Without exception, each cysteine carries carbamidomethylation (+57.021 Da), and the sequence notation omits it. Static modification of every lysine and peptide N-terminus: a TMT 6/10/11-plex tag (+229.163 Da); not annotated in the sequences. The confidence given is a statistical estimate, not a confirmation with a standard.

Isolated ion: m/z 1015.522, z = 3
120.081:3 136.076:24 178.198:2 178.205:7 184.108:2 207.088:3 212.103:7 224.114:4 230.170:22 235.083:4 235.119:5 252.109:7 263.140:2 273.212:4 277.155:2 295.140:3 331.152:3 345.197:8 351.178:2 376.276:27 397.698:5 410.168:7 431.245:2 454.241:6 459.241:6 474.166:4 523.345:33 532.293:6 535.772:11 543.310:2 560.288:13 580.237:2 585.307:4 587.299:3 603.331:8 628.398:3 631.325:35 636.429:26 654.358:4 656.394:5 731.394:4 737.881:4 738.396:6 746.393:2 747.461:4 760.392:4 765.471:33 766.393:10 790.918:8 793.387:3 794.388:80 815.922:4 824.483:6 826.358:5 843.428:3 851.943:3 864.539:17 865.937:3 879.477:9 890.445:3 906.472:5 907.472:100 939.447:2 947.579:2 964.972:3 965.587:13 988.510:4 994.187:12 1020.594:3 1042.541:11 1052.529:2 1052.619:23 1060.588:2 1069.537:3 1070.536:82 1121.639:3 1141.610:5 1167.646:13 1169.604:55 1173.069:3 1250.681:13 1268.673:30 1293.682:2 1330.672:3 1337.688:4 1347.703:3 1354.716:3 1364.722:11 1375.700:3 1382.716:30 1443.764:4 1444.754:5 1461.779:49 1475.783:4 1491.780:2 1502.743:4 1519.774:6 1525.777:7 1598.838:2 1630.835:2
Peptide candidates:
* DNTAYLYVVNHPNM(+15.99)DSTVEIFK, 0.99
Formula: C131[13C]8H212N30[15N]2O42S
Monoisotopic mass: 3043.5367 Da
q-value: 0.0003
Precursor neutral mass: 3043.544 Da
Order not shown by the fragments: P12-N13
What each peak is:
120.08	imm(F)
136.08	imm(Y)
184.11	int PN-CO
212.10	int PN
224.11	int NH-CO
230.17	tag ion
235.12	int HP
252.11	int NH
263.14	int YV
277.16	int YL
345.20	b1
351.18	int VNH
376.28	y1
431.25	a2
459.24	b2
474.17	int PNM(+15.99)D
523.35	y2
532.29	a3
560.29	b3
603.33	a4
631.33	b4
636.43	y3
747.46	y4-H2O
760.39	b11(2+)
765.47	y4
766.39	a5
794.39	b5
864.54	y5
865.94	b13(2+)
879.48	a6
890.45	b6-NH3
907.47	b6
947.58	y6-H2O
965.59	y6
994.19	precursor-CH4SO(3+)
1042.54	a7
1052.53	b7-H2O
1052.62	y7
1069.54	y16(2+)
1070.54	b7
1141.61	a8
1167.65	y8
1169.60	b8
1250.68	y9-CH4SO
1268.67	b9
1354.72	a10
1364.72	y10-CH4SO
1382.72	b10
1461.78	y11-CH4SO
1491.78	a11
1502.74	b11-NH3
1519.77	b11
1525.78	y11
1598.84	y12-CH4SO

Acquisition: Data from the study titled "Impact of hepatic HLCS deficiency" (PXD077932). Biological source: Mus musculus. Recorded for this sample: run type: fraction series; material: liver; genotype: Hlcs floxed; time: 24 h fasted; tmt mix: eGFP-injected control and iCre-injected Hlcs liver knockout; fraction: 3. Protease used: trypsin. Recorded with HCD fragmentation (instrument: Orbitrap Fusion Lumos).